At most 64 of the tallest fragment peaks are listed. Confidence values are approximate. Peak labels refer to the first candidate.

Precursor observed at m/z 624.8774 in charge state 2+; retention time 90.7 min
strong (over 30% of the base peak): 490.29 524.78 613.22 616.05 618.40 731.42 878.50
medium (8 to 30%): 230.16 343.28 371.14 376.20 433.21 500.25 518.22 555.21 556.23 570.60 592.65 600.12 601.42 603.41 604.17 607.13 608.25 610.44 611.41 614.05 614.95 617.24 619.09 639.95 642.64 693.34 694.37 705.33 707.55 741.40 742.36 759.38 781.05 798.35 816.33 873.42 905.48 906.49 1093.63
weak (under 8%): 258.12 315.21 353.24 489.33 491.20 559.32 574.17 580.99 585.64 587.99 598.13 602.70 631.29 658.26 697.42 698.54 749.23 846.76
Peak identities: 230.16: a3 | 258.12: b3 | 343.28: a4 | 353.24: b4-H2O | 371.14: b4 | 376.20: y1 | 433.21: y2 | 490.29: y3 | 491.20: y3 M+1 | 500.25: b5-H2O | 518.22: b5 | 524.78: y8++ | 616.05: precursor-H2O++ | 618.40: y4 | 631.29: b6 | 731.42: y5 | 741.40: b7-H2O | 759.38: b7 | 798.35: b8-H2O | 816.33: b8 | 873.42: b9 | 878.50: y6
Possible identities:
1. TVGLFLQGGK(tmt) | 0.99
Mods: a TMT 6/10/11-plex tag on K10
Elemental formula: C55[13C]4H98N13[15N]O15
Precursor mass error: -3.1 ppm
Matched intensity: 53%
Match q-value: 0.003
Precursor neutral mass: 1247.740 Da
Order not fixed by the main ion series: T1-V2

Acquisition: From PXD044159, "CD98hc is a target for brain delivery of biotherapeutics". The sample material stems from Homo sapiens. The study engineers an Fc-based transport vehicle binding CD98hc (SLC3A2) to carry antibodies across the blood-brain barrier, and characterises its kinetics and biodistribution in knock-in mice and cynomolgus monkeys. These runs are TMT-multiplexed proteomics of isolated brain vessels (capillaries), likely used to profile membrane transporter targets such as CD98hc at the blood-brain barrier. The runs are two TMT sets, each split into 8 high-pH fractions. Brain capillaries lysed in DDM buffer, sonicated, reduced/alkylated, TCA-precipitated, LysC/trypsin digested, TMT 10-plex labelled, pooled, high-pH reversed-phase fractionated into 8 fractions; LC-MS2/MS3 on Orbitrap Fusion. Enzyme used for proteolysis: trypsin. Run on Orbitrap Fusion, fragmented with CID. Fragment tolerance: 0.5 m/z.